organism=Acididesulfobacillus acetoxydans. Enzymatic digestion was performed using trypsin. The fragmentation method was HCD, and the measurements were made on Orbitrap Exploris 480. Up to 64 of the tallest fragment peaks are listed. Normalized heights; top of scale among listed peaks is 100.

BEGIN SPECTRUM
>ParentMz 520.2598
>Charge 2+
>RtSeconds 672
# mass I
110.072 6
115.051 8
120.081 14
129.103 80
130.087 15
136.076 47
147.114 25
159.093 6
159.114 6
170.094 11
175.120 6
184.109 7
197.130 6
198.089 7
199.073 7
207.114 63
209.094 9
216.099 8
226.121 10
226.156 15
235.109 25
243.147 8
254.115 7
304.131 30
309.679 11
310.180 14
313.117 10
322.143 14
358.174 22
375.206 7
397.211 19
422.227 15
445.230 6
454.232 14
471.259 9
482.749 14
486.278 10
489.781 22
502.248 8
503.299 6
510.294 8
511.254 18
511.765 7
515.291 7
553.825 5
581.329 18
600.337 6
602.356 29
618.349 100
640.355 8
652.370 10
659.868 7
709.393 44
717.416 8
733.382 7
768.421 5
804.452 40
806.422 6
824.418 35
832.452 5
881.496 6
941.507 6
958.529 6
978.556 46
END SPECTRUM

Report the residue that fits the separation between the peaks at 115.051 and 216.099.
The observed gap, 101.048, agrees with the residue mass of threonine (T), 101.048.

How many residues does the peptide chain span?
11 amino acid residues.

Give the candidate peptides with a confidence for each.
GGTDGAALSYK
Confidence: confident

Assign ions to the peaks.
b(2)	115.05
y(1)-H2O	129.10
y(1)-NH3	130.09
imm Y	136.08
y(1)	147.11
b(3)-H2O	198.09
b(3)	216.10
y(2)	310.18
b(4)-H2O	313.12
y(3)	397.21
y(9)-H2O 2+	454.23
y(10)-H2O 2+	482.75
y(4)	510.29
precursor-H2O 2+	511.25
y(5)	581.33
y(6)	652.37
y(7)	709.39
y(8)	824.42
Probable co-eluting peptide: NKDPKPLQHWAVK, 3+, precursor 520.96. Ions: b(2) 243.15, b(3) 358.17, y(4) 503.30, y(6) 768.42, y(8) 978.56